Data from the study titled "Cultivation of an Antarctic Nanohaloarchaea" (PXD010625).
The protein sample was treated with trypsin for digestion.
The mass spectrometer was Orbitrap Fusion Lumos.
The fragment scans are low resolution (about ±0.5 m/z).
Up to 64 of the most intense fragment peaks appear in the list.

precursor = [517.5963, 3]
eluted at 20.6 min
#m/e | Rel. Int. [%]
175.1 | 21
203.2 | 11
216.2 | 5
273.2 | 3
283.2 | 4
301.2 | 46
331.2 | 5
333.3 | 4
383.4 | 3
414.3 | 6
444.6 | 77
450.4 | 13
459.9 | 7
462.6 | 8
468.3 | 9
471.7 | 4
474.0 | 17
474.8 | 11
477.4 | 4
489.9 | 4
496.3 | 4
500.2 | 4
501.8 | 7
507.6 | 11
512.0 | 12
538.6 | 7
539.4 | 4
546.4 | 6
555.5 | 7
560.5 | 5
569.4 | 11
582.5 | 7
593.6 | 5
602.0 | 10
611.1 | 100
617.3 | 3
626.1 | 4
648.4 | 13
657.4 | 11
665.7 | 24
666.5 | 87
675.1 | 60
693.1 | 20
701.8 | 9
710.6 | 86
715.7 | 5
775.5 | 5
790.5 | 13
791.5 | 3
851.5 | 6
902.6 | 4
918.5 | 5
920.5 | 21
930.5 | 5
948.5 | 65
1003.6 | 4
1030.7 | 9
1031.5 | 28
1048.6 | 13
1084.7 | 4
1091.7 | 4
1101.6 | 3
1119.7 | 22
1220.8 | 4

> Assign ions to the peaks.
ion	m/z
a2	175.1
b2	203.2
y3-H2O	283.2
y3	301.2
b3	331.2
y7 2+	333.3
y4	414.3
y15 3+	474.0
parent-H2O 3+	512.0
b12 2+	569.4
y12 2+	582.5
y13-H2O 2+	602.0
y13 2+	611.1
b13 2+	626.1
y7-NH3	648.4
y14 2+	675.1
y15 2+	710.6
y9	851.5
y10-H2O	930.5
y10	948.5
y13	1220.8

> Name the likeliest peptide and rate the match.
MAQGSKPGEGGHLPGK
Estimated probability: 99%
Not ruled out: none found

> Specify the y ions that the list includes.
y3, y4, y7, y9, y10, y12, y13, y14 and y15.

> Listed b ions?
b2, b3, b12 and b13.

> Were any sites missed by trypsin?
Count: 0.